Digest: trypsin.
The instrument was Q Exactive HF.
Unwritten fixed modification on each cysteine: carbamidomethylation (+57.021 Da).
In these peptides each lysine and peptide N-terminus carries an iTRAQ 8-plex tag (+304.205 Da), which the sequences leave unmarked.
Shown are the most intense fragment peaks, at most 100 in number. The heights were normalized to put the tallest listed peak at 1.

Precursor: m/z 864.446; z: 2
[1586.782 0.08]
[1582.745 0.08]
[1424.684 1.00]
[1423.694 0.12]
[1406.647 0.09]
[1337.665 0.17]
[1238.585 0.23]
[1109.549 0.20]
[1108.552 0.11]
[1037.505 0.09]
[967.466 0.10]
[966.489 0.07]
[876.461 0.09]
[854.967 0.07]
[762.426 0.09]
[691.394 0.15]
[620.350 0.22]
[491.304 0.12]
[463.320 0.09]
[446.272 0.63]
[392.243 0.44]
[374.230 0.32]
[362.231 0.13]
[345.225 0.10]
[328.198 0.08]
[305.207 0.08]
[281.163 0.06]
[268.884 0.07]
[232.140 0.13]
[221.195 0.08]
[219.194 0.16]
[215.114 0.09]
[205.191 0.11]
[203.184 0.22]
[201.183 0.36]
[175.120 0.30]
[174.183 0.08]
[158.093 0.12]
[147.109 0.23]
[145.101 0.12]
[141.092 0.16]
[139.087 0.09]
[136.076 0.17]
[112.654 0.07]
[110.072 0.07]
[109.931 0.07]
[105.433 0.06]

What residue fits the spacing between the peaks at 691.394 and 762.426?
Gap of 71.032 observed, consistent with residue mass 71.037 for alanine (A).

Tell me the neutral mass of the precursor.
Subtract 1.00728 from the m/z and multiply the result by 2: 1726.877 Da.

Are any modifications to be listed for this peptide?
No.

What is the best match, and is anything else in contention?
SVEAANYQDTIGR
P(correct): 0.99
Alternative assignments: none found

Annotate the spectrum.
136.076 (immonium Y), 158.093 (y1-NH3), 175.120 (y1), 215.114 (y2-NH3), 232.140 (y2), 328.198 (y3-NH3), 345.225 (y3), 392.243 (b1), 446.272 (y4), 463.320 (a2), 491.304 (b2), 620.350 (b3), 691.394 (b4), 762.426 (b5), 876.461 (b6), 1037.505 (y9), 1108.552 (y10)

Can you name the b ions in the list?
b1, b2, b3, b4, b5 and b6.